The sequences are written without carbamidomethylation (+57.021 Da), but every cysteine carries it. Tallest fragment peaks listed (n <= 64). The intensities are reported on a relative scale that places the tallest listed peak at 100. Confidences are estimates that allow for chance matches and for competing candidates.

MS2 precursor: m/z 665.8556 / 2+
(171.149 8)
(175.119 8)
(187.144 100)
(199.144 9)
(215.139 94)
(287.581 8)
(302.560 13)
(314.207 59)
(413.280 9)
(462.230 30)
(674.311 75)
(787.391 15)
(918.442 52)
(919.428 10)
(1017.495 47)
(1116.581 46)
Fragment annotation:
ion	m/z
int(VV-CO)	171.149
y(1)+	175.119
a(2)+	187.144
int(VV)	199.144
b(2)+	215.139
b(3)+	314.207
b(4)+	413.280
y(4)+	462.230
y(6)+	674.311
y(7)+	787.391
y(8)+	918.442
y(9)+	1017.495
y(10)+	1116.581
Leading candidate: TIVVMIPDTGER - 0.99
Mods: none; Mass error: +0.3 ppm; Share of listed intensity explained: 95%; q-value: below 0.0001; Precursor neutral mass: 1329.697 Da

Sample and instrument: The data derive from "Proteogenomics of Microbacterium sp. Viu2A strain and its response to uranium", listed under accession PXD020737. The sample was obtained from Microbacterium sp. Experimental condition: strain: Viu2A. The peptides come from proteins digested with trypsin. For these measurements the instrument was Q Exactive HF.